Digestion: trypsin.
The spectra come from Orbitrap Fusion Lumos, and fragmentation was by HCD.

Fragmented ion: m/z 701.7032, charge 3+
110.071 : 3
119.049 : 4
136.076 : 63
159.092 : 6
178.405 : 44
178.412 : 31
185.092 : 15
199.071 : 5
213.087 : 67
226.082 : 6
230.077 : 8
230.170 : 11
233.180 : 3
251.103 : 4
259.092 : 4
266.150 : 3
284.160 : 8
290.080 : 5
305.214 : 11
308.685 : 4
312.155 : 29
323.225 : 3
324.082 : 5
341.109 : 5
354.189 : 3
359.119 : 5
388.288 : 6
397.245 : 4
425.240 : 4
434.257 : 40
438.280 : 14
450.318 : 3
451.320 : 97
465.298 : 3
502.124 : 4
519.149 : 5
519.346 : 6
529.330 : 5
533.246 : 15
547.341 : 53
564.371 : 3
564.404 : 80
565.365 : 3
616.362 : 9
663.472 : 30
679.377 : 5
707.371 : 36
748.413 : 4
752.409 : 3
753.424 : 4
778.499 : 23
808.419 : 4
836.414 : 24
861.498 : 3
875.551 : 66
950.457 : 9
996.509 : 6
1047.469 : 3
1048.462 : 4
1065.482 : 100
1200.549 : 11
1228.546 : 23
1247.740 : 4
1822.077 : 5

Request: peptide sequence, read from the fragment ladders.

Converting the precursor at m/z 701.7032 (3+) to neutral mass gives 2102.088 Da.

The y series is read from the C-terminus and starts from water plus a proton (19.018):
y1 451.320: +432.302 = K(+304.21)
y2 564.404: +113.084 = L/I
y3 663.472: +99.068 = V
y4 778.499: +115.027 = D
y5 875.551: +97.052 = P
Final y -> MH+: 1227.54 = an unassigned stretch

b series (read from the N-terminus; start 1.007, a proton):
b1 434.257: +433.250 = E with the terminal +304.21
b2 547.341: +113.084 = L/I
b3 707.371: +160.030 = C(+57.02)
b4 836.414: +129.043 = E
b5 950.457: +114.043 = N
b6 1065.482: +115.025 = D
b7 1228.546: +163.064 = Y

The matching sequence is (+304.21)-ELC(+57.02)ENDYPDVLK(+304.21), which has a calculated mass of 2102.085 Da. The steps do not tell L from I, so the letters chosen there are not shown by the ladders.

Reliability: 99%
Peaks accounted for: 136.08 -> immonium Y, 185.09 -> internal PD-CO, 213.09 -> internal PD, 230.08 -> internal ND, 290.08 -> internal C(+57.02)E, 305.21 -> tag ion, 312.16 -> internal PDV, 341.11 -> internal END-H2O, 359.12 -> internal END, 425.24 -> internal PDVL, 434.26 -> b1, 438.28 -> y5(2+), 451.32 -> y1, 519.15 -> internal C(+57.02)END, 519.35 -> a2, 529.33 -> b2-H2O, 547.34 -> b2, 564.40 -> y2, 663.47 -> y3, 679.38 -> a3, 707.37 -> b3, 778.50 -> y4, 808.42 -> a4, 836.41 -> b4, 875.55 -> y5, 950.46 -> b5, 1047.47 -> b6-H2O, 1048.46 -> b6-NH3, 1065.48 -> b6, 1200.55 -> a7, 1228.55 -> b7